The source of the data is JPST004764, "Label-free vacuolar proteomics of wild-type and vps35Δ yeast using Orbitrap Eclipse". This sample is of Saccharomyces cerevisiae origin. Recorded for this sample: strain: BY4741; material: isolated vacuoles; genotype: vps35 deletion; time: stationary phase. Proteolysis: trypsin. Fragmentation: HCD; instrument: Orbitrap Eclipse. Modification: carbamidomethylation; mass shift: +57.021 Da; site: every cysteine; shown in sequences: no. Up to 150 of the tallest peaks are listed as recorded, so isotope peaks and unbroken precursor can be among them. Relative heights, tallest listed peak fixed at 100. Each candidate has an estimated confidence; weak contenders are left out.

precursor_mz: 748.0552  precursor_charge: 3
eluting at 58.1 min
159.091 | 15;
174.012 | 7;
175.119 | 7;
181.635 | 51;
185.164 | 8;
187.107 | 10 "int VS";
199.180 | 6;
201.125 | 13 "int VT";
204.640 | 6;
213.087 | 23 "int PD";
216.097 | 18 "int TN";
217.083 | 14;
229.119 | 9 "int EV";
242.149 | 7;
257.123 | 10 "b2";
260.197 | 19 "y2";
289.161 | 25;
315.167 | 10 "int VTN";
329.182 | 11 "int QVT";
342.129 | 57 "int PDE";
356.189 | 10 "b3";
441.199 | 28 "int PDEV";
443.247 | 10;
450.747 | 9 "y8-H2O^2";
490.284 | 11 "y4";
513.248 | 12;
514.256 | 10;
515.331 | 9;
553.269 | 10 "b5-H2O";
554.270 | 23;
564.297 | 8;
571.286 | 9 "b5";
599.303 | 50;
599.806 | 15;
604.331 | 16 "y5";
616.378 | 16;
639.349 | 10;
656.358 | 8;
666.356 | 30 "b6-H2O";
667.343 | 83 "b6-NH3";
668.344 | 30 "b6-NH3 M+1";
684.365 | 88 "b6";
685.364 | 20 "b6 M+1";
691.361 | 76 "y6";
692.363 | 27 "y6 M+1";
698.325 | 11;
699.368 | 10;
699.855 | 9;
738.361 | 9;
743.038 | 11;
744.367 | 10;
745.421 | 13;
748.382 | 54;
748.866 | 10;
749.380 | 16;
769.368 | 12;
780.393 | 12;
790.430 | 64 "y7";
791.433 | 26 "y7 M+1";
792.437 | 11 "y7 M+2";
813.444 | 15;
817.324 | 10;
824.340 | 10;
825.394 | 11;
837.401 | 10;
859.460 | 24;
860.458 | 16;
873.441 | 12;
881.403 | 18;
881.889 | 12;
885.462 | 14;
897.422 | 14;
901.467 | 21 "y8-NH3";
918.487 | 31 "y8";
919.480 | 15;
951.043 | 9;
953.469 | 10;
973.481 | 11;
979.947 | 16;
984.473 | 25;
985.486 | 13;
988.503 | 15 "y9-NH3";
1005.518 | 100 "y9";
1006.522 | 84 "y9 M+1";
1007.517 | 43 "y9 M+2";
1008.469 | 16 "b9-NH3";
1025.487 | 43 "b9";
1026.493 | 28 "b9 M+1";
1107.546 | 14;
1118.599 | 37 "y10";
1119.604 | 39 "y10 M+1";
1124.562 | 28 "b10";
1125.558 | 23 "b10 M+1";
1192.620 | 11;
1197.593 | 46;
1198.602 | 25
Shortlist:
1. QQVTNIPDEVLSQVSNTEIK (confidence 99%)
Molecular formula: C95H160N26O36
Calculated monoisotopic mass: 2241.1489 Da
Error: -2.3 ppm
Intensity explained: 59%
Backbone bonds with an ion: 13 of 19
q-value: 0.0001
From protein: Nucleoporin NUP157 (NUP157, P40064)
Protein's organism: Saccharomyces cerevisiae
Precursor neutral mass: 2241.144 Da